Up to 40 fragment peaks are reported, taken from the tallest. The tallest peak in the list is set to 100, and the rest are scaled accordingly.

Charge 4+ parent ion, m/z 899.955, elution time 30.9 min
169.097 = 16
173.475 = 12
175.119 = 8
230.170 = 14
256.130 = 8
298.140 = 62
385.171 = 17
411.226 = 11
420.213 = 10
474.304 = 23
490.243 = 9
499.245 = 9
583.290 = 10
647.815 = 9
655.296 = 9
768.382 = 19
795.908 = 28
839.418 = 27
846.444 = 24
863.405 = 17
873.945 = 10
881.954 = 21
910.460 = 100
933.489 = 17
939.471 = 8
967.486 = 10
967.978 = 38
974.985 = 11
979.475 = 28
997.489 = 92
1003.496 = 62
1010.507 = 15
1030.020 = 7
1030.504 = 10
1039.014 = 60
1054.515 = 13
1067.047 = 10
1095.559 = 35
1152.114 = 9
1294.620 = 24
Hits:
1) [TMT6plex]-M[Oxidation]YDLAASPAEILAADGATPTK[TMT6plex]D[Carbamidomethyl]NC[Carbamidomethyl]DSVIR: medium, 65%
Peak labels: 175.119 [y(1)+], 474.304 [y(4)+], 863.405 [y(7)+], 795.908 [y(11)++], 881.954 [y(13)++], 967.978 [y(15)++], 1003.496 [y(16)++], 1039.014 [y(17)++], 1095.559 [y(18)++], 655.296 [b(3)+], 768.382 [b(4)+], 839.418 [b(5)+], 910.460 [b(6)+], 997.489 [b(7)+], 1294.620 [b(10)+], 1030.504 [y(17)-NH3++], 933.489 [b(7)-CH4SO+], 979.475 [b(7)-H2O+], 169.097 [PA internal], 256.130 [ASP internal], 298.140 [PAE internal], 385.171 [SPAE internal], 411.226 [PAEI internal], 230.170 [tag ion]

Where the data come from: Biological source: Chlamydomonas reinhardtii. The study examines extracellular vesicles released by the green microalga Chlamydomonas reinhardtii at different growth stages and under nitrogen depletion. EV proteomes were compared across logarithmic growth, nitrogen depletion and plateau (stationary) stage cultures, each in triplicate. Experimental condition: material: extracellular vesicles from culture medium. Digestion of the proteins employed trypsin. Run on Orbitrap Fusion, fragmented with HCD.